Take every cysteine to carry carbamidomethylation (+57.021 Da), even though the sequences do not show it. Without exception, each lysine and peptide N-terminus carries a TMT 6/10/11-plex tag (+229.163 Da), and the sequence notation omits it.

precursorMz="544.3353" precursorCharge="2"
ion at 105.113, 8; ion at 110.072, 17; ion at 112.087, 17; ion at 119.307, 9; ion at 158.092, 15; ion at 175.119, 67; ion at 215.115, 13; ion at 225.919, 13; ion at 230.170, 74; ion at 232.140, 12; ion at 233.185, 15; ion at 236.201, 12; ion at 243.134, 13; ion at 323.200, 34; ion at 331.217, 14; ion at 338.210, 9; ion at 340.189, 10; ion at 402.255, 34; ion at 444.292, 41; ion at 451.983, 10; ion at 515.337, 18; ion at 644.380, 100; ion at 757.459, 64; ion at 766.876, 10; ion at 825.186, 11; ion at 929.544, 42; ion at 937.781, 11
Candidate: TALELVGR (99%)
Formula: C45[13C]4H87N12[15N]O14; Theoretical neutral mass: 1086.6600 Da; Intensity explained: 69%; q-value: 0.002; Protein: Isochorismatase domain-containing protein 1 (ISOC1, Q96CN7); Residues: 219-226; Species: Homo sapiens; Specificity: one end was not made by the enzyme
Identified fragments: 175.119 -> y1 | 232.140 -> y2 | 444.292 -> y4 | 331.217 -> b1 | 402.255 -> b2 | 515.337 -> b3 | 644.380 -> b4 | 757.459 -> b5 | 158.092 -> y1-17 | 215.115 -> y2-17 | 243.134 -> internal-LE | 112.087 -> imm R-17 | 230.170 -> intact tag

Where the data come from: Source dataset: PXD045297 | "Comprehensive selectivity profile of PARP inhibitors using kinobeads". Derived from Homo sapiens. Cleaved with trypsin.